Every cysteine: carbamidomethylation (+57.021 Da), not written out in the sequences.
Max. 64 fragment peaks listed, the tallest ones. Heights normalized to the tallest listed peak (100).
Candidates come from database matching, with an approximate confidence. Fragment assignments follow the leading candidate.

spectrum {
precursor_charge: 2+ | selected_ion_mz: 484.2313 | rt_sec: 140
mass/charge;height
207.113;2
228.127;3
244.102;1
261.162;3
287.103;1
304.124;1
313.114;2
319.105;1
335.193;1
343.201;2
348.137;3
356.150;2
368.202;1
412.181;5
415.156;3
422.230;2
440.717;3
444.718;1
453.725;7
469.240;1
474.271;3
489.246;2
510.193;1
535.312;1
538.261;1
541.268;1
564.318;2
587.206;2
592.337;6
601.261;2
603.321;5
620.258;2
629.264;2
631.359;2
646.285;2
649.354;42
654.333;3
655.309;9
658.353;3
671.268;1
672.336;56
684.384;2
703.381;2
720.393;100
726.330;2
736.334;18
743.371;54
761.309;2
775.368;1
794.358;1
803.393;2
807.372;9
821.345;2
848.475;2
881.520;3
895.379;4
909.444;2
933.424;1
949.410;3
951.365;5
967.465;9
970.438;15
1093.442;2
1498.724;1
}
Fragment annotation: 720.393 = y_8, 649.354 = y_7, 592.337 = y_6, 440.717 = y_9++, 422.230 = y_4, 821.345 = b_9, 535.312 = y_5, 319.105 = b_3, 335.193 = y_3
ID: SCAGGLSTSK
Posterior probability: 99%
Elemental formula: C37H66N12O16S
Bonds covered: 8 of 9
Observed mass: 966.448 Da
Order not fixed by the main ion series: T8-S9

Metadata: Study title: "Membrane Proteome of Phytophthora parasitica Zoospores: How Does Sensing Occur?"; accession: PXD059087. This one is from Phytophthora nicotianae. The sample: material: zoospore flagella membrane fraction; time: zoospore stage; medium: V8 liquid medium, then 2% water agar for 7 days, zoospores released in water; extract: membrane-enriched (Mem-PER), SDS-PAGE gel band in-gel tryptic digest. Protein digestion was performed with trypsin. Instrument = timsTOF Pro.